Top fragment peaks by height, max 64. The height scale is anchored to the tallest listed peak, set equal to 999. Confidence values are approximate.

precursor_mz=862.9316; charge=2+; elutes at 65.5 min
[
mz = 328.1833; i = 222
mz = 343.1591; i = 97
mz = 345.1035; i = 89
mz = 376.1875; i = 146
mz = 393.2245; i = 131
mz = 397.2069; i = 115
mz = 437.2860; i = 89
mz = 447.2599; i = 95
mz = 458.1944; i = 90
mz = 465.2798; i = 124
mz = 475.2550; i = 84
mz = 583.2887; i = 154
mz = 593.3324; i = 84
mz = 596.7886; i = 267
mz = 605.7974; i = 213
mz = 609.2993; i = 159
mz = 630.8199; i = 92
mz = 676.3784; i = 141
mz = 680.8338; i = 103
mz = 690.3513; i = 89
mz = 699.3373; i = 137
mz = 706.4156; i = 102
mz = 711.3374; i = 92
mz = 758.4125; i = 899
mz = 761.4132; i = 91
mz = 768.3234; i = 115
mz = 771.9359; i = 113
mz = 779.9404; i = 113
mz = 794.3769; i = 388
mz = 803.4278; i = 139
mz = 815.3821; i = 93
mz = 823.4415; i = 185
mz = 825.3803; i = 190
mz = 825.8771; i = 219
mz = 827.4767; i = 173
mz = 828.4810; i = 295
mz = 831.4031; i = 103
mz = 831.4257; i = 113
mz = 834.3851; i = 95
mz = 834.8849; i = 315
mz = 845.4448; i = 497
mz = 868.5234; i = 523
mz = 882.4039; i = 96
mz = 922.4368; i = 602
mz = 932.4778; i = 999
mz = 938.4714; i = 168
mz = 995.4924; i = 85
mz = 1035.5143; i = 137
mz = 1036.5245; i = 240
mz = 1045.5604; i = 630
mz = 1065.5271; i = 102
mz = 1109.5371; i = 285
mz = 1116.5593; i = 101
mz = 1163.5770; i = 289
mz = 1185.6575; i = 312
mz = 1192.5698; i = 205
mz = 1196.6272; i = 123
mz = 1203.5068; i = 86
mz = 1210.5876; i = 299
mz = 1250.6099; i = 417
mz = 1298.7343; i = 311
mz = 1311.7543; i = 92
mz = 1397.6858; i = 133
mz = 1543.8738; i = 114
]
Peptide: VDIFSQLQNASEAFR
Reliability: almost certain
Other candidates: n/a
Formula: C76H117N21O25
Mass error: -2.5 ppm
Backbone bonds with an ion: 8 of 14
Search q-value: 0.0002
Peak annotations:
- 922.4368: y8
- 1250.6099: y11
- 794.3769: y7
- 1163.5770: y10
- 328.1833: b3
- 609.2993: y5
- 376.1875: internal DIF
- 803.4278: b7
- 1035.5143: y9
- 699.3373: y12²⁺
- 1397.6858: y12
- 393.2245: y3
- 1116.5593: b10
- 447.2599: a4
- 690.3513: b6
- 475.2550: b4

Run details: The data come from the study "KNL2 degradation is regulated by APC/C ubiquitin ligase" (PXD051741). Species: Arabidopsis thaliana. Recorded for this sample: extract: IgG bead affinity purification, in-gel tryptic digest. Digest: trypsin. The measurements were made on maXis.